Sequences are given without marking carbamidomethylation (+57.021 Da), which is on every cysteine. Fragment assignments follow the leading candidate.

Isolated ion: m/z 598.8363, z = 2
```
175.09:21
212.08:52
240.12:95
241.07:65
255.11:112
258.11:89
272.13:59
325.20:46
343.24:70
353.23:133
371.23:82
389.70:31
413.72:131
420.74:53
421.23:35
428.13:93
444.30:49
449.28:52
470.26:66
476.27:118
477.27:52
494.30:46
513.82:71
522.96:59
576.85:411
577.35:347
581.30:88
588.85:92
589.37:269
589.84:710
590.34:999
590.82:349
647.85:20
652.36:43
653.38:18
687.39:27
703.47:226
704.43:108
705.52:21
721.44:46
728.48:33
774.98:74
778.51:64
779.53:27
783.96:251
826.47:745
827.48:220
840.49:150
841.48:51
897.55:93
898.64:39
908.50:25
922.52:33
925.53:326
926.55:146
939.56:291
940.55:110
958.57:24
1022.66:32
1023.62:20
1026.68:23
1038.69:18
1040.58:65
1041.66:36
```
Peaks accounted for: y1 +R 175.09 | y2 +P 272.13 | y5 +LGF 589.37 | y7 +HN 840.49 | y7 2+ 420.74 | y8 +V 939.56 | y8 2+ 470.26 | b2 +TR 258.11 | b4 +VH 494.30 | b6 +NL 721.44 | b7 +G 778.51 | b8 +F 925.53 | b9 +P 1022.66 | y2-NH3 255.11 | y8-NH3 922.52 | b2-H2O 240.12 | b8-NH3 908.50 | a8 897.55 | y4 or b4-H2O 476.27 | y6 or b6-H2O 703.47 | prec-H2O 2+ 589.84 | b7 M+1 779.53 | y7 M+1 841.48 | b8 M+1 926.55 | y8 M+1 940.55 | b9 M+1 1023.62
Best hit: TRVHNLGFPR - 99%
Mods: none
Mass error: +0.5 ppm
Intensity explained: 39%
Backbone bonds with an ion: 8 of 9
From protein: 5-methyltetrahydropteroyltriglutamate--homocysteine methyltransferase (metE, A0A1E7YXM6)
Position in protein: 2-11
Species: Acidithiobacillus caldus
Observed mass: 1195.658 Da
Order not fixed by the main ion series: T1-R2

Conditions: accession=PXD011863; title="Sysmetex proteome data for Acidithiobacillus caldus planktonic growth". The sample was prepared from Acidithiobacillus caldus. Cells pelleted, proteins acetone-precipitated, urea/thiourea dissolved, reduced, alkylated, digested with LysC and trypsin, STAGE-tip cleanup; nanoUPLC HSS T3 C18, 180 min gradient, LTQ Orbitrap Elite positive mode, CID ion-trap MS/MS. Sample conditions: material: planktonic cells. The peptides come from proteins digested with trypsin. Run on LTQ Orbitrap Elite. Fragment masses are of low resolution, good to about 0.5 m/z.